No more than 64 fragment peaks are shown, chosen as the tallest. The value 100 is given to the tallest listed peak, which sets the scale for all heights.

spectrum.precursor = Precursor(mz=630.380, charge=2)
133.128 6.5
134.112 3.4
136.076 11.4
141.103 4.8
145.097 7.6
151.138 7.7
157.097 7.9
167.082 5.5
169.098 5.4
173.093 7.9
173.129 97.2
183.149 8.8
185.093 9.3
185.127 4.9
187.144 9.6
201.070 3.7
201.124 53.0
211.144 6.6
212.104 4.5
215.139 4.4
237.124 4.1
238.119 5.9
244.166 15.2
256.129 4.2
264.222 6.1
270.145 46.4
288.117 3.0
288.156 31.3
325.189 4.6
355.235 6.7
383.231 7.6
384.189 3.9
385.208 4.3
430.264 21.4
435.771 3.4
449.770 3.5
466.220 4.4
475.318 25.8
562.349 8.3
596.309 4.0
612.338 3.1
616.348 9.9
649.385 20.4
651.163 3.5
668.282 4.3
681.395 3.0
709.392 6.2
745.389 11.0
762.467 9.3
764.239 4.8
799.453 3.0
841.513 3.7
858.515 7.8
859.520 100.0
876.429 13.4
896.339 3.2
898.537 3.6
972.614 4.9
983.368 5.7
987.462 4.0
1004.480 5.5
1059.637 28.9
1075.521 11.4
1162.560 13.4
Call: TVSLPLSSPNIK[Label:2H(4)] [secure, 99%]
Chemical formula: C56H94[2H]4N14O18
Intensity explained: 69%
Backbone bonds with an ion: 9 of 11
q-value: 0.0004
Source protein: Ankyrin repeat and KH domain-containing protein 1 (ANKHD1, Q8IWZ3)
Protein positions: 1663-1674
Order not shown by the fragments: T1-V2, P9-N10
Assigned peaks: y8 859.520; a2 173.129; b2 201.124; b3-H2O 270.145; b3 288.156; y10 1059.637; y4 475.318; y8 2+ 430.264; y6 649.385; internal SP 185.093; y7 762.467; internal LP-CO 183.149; y5 562.349; internal SP-CO 157.097; y1 151.138; b4-H2O 383.231; internal LP 211.144; y1-H2O 133.128; y2 264.222; internal SP-H2O 167.082; internal PNI 325.189; internal PN 212.104; internal PLSS 385.208; internal PLSSPN 596.309; y8-H2O 841.513; y1-NH3 134.112

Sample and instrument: organism=Homo sapiens. Cleavage enzyme: trypsin. Acquired on Q Exactive Plus with HCD.